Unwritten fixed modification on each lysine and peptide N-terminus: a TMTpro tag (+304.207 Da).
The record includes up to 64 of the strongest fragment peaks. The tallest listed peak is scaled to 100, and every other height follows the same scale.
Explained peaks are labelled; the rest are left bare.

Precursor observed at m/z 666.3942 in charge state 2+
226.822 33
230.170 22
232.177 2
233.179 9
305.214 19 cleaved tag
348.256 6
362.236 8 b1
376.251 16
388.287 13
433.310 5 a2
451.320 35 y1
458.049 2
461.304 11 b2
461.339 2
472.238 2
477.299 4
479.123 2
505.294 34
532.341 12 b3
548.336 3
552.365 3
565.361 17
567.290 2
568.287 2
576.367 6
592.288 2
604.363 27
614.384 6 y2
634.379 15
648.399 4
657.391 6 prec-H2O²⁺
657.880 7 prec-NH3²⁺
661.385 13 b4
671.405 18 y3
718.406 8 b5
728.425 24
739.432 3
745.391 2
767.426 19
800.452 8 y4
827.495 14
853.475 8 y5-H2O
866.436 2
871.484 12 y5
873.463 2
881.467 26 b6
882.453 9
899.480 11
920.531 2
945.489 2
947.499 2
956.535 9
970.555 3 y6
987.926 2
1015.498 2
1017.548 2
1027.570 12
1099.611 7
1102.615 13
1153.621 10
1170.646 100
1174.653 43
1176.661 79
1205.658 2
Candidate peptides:
- GVAEGYK | 99%
PTMs: only the fixed ones
Calculated mass: 1330.7742 Da
Cleavages seen: 6 of 6
Measured neutral mass: 1330.774 Da

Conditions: Peptides were generated by digestion with trypsin. Note that the instrument was Orbitrap Fusion Lumos.